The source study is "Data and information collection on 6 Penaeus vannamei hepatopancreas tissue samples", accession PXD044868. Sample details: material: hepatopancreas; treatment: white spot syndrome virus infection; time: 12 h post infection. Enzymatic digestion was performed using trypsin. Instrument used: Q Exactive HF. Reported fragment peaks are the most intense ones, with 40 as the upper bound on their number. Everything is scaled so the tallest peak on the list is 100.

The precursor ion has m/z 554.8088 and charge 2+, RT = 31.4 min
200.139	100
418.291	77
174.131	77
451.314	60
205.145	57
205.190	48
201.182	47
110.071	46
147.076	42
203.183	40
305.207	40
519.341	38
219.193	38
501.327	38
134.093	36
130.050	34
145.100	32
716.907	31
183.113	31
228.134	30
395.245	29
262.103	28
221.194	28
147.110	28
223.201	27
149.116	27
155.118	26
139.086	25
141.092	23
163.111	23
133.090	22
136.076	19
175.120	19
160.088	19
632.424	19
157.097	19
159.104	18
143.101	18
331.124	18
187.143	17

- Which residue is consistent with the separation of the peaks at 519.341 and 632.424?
  The residue matching the gap of 113.083 is leucine or isoleucine (L/I), residue mass 113.084.

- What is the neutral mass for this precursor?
  1107.603 Da; that is (m/z − 1.00728) times 2.

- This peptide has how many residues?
  7 amino acid residues.

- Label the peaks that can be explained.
  - 130.050: y1-NH3
- 147.076: y1
- 262.103: y2
- 418.291: b1
- 501.327: b2-H2O
- 519.341: b2
- 632.424: b3

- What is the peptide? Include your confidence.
  [+304.2054]-ITITNDQ, strong

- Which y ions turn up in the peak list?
  y1 and y2.